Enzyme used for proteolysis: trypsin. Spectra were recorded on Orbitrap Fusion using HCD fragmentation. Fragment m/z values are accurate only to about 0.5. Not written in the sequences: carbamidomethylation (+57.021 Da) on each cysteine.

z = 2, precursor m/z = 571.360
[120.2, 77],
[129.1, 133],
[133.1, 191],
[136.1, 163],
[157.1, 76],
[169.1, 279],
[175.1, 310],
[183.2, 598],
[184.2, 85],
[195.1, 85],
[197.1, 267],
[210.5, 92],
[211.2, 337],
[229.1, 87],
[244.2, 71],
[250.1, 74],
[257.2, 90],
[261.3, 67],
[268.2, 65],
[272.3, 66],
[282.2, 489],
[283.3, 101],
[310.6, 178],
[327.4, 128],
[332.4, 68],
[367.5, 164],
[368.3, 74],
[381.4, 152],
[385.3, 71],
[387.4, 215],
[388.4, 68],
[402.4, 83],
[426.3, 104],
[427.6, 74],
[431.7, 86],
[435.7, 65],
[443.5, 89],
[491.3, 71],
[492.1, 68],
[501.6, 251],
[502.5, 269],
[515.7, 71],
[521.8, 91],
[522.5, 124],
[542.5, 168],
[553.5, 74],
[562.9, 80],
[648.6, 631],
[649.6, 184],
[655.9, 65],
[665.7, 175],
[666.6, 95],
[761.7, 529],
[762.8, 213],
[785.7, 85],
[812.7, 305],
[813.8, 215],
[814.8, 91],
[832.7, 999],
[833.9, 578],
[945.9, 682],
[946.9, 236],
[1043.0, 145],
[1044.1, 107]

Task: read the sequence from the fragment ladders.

The precursor appears at m/z 571.360 with charge 2+; its neutral mass is 1140.705 Da.

y series, reading in from the C-terminus, initial value water plus a proton (19.018):
y1 175.1: +156.1 = R
y3 402.4: +227.3 = a gap that fits A + R, or K/Q + V, or L/I + N (order open)
y4 501.6: +99.2 = V
y5 648.6: +147.0 = F
y6 761.7: +113.1 = L/I
y7 832.7: +71.0 = A
y8 945.9: +113.2 = L/I
y9 1043.0: +97.1 = P
Delta mass, final y ion to intact peptide (MH+): 98.7 = V

b ladder (N-terminus first), start = proton (1.007):
b2 197.1: +196.1 = a gap that fits P + V (order open)
b3 310.6: +113.5 = L/I
b4 381.4: +70.8 = A

That gives VPLALFV[227.3 Da]R; these steps do not settle the rest. Mass does not tell L from I, so L stands for either.

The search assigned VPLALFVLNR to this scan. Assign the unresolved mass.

- LN: calculated 227.127, observed 227.3
Whole peptide: calculated 1140.702 Da, measured 1140.705.

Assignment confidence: 0.99
Annotated peaks: 832.7 = y7; 945.9 = y8; 648.6 = y5; 833.9 = y7 M+1; 761.7 = y6; 282.2 = a3; 175.1 = y1; 197.1 = b2; 501.6 = y4; 946.9 = y8 M+1; 762.8 = y6 M+1; 649.6 = y5 M+1; 310.6 = b3; 381.4 = b4; 1043.0 = y9; 1044.1 = y9 M+1; 402.4 = y3; 120.2 = imm. F; 385.3 = y3-17; 272.3 = y2-17